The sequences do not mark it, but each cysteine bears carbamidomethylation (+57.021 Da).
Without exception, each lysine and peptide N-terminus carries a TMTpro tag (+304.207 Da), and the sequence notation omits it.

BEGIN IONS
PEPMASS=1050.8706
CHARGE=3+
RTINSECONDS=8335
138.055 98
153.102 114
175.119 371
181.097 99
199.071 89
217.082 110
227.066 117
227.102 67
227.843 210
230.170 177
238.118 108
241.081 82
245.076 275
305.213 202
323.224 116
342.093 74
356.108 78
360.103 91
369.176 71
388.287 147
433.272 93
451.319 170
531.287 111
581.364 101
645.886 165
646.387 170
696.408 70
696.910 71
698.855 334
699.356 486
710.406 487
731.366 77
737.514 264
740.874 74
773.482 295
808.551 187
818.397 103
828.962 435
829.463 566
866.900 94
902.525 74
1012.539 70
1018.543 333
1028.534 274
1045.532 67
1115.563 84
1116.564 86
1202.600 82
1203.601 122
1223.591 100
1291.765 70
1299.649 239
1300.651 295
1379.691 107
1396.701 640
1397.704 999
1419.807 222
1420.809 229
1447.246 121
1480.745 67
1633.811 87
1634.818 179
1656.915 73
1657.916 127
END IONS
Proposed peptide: KAPAGQEEPGT(ph)PPSSPLSAEQLDR, 99%
Molecular formula: C120[13C]14H219N32[15N]4O48P | Calculated monoisotopic mass: 3149.5891 Da | Explained intensity: 64% | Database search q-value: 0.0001 | Protein match: Uracil-DNA glycosylase (UNG, P13051) | Residues: 50-73 | Neutral mass: 3149.590 Da
Marked peaks:
1397.704	y13 isotope
1396.701	y13
829.463	b11-H3PO4 2+ isotope
710.406	b8 2+
699.356	y13 2+ isotope
828.962	b11-H3PO4 2+
175.119	y1
698.855	y13 2+
1300.651	y12 isotope
1028.534	y9
737.514	b1
1299.649	y12
1420.809	b8 isotope
1419.807	b8
305.213	whole tag
808.551	b2
646.387	b7 2+ isotope
645.886	b7 2+
1657.916	b11-H3PO4 isotope
531.287	y4
818.397	y7
581.364	b6 2+
1633.811	y16-H3PO4
1116.564	y10 isotope
1115.563	y10
1202.600	y11
731.366	y6
1656.915	b11-H3PO4
369.176	int. PPSS

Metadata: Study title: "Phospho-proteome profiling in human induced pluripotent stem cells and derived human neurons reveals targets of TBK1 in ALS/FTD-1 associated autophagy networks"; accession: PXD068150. The specimen is from Homo sapiens. The digestion used trypsin. Acquired with HCD fragmentation.